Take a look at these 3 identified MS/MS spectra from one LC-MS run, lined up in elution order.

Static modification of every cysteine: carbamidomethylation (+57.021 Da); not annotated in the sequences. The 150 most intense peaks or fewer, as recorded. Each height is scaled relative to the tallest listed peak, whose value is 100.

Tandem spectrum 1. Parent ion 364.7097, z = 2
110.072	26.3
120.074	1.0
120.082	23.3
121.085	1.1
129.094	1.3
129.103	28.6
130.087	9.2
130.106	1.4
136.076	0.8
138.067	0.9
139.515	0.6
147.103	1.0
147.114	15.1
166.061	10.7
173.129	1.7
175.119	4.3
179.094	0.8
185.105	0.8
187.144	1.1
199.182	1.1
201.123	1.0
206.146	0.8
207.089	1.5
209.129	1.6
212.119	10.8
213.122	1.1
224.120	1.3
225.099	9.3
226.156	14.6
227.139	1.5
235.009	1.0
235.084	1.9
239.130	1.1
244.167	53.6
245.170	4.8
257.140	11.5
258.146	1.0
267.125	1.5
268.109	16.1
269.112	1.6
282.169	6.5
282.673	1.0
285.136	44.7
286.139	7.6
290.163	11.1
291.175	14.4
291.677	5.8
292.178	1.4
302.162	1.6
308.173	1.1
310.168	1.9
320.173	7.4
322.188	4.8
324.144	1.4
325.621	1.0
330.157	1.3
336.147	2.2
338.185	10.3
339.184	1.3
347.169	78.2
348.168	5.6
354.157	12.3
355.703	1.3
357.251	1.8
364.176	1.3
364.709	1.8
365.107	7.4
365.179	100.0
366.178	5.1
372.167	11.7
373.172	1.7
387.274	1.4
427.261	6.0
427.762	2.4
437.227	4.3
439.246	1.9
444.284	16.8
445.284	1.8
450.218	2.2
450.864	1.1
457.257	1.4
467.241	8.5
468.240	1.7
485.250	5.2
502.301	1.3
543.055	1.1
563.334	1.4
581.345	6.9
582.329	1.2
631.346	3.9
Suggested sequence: FHSLPK
Match probability: 90%
Could also be: FHSIPK 10%
Mass alone cannot separate the I and L versions.
Precursor error: +4.3 ppm; Stretches of unproven order: none
Ion assignments for the first candidate: 110.072 [immonium H], 120.082 [immonium F], 121.085 [immonium F iso1], 129.103 [y1-H2O], 130.087 [y1-NH3], 130.106 [y1-H2O iso1], 147.114 [y1], 173.129 [int(SL-CO)], 201.123 [int(SL)], 207.089 [int(HS-H2O)], 225.099 [int(HS)], 226.156 [y2-H2O], 227.139 [y2-NH3], 244.167 [y2], 245.170 [y2 iso1], 257.140 [a2], 258.146 [a2 iso1], 267.125 [b2-H2O], 282.169 [y5-H2O++], 282.673 [y5-H2O++ iso1], 285.136 [b2], 286.139 [b2 iso1], 291.175 [y5++], 291.677 [y5++ iso1], 292.178 [y5++ iso2], 320.173 [int(HSL-H2O)], 338.185 [int(HSL)], 339.184 [int(HSL) iso1], 354.157 [b3-H2O], 355.703 [precursor-H2O++], 357.251 [y3], 364.709 [precursor++], 372.167 [b3], 373.172 [b3 iso1], 427.261 [y4-NH3], 444.284 [y4], 445.284 [y4 iso1], 457.257 [a4], 467.241 [b4-H2O], 468.240 [b4-H2O iso1], 485.250 [b4], 563.334 [y5-H2O], 581.345 [y5]

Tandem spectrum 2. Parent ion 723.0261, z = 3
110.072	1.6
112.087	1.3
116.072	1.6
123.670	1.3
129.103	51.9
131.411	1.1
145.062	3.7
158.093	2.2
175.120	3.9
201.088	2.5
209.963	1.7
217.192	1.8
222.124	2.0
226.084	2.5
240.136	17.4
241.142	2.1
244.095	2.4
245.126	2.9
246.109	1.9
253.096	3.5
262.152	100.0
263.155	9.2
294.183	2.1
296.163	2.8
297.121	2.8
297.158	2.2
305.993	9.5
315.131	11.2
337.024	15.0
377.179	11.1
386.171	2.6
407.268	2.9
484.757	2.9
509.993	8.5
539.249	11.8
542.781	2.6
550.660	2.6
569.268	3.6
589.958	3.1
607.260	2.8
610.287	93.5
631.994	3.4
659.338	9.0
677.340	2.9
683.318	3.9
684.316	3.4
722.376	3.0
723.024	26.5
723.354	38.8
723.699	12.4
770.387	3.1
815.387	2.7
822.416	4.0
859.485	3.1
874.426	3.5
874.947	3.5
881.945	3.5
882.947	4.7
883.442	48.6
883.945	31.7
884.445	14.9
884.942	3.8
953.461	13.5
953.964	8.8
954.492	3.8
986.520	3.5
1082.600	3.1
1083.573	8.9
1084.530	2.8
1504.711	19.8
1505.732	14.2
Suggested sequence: SGEKPEADRNPPVLYHN[+0.9840]SR
Match probability: 90%
Could also be: none
Precursor error: +5.1 ppm; Stretches of unproven order: S1-G2, P5-E6, A7-N10, P12-H16
Ion assignments: 110.072 [immonium H], 112.087 [immonium R-NH3], 145.062 [b2], 158.093 [y1-NH3], 175.120 [y1], 201.088 [int(EA)], 245.126 [y2-NH3], 246.109 [a3], 253.096 [int(HN[+0.9840])], 262.152 [y2], 263.155 [y2 iso1], 294.183 [int(PPV)], 377.179 [y3], 407.268 [int(PPVL)], 484.757 [y8-H2O++], 569.268 [int(PEADR)], 610.287 [b6-H2O], 631.994 [y16+++], 683.318 [int(PEADRN)], 684.316 [int(PEADRN) iso1], 723.024 [precursor+++], 723.354 [precursor+++ iso1], 770.387 [y13++], 874.426 [y15-H2O++], 883.442 [y15++], 883.945 [y15++ iso1], 884.445 [y15++ iso2], 884.942 [y15++ iso3], 953.461 [b17++], 953.964 [b17++ iso1], 986.520 [y8], 1083.573 [y9]

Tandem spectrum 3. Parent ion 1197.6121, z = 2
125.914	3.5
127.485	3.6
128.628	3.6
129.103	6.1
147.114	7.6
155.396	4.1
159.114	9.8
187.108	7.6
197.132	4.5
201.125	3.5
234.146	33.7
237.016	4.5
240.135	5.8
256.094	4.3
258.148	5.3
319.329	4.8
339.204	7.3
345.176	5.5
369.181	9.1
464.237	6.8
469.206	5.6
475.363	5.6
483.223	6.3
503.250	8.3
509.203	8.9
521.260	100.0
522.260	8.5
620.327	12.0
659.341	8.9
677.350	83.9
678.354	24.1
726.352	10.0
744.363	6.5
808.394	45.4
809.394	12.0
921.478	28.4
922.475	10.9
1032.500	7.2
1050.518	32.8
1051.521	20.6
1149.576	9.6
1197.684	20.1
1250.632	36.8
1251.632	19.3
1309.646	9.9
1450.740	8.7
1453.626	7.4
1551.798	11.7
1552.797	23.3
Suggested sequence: SVLGSENGVTSLTVELMGVGTESK
Match probability: 99%
Could also be: none
Precursor error: +4.2 ppm; Stretches of unproven order: S1-V2, L3-G8, S11-L12, T21-E22
Ion assignments: 129.103 [y1-H2O], 147.114 [y1], 159.114 [a2], 187.108 [b2], 201.125 [int(VT)], 234.146 [y2], 240.135 [int(LGS-H2O)], 258.148 [int(LGS)], 339.204 [b4-H2O], 345.176 [y3-H2O], 464.237 [y4], 503.250 [y5-H2O], 521.260 [y5], 522.260 [y5 iso1], 620.327 [y6], 659.341 [y7-H2O], 677.350 [y7], 678.354 [y7 iso1], 726.352 [b8-H2O], 744.363 [b8], 808.394 [y8], 809.394 [y8 iso1], 921.478 [y9], 922.475 [y9 iso1], 1032.500 [y10-H2O], 1050.518 [y10], 1051.521 [y10 iso1], 1149.576 [y11], 1250.632 [y12], 1251.632 [y12 iso1], 1450.740 [y14], 1551.798 [y15]

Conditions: Organism(s): Homo sapiens. Proteolytic enzyme: trypsin. Fragmentation | HCD.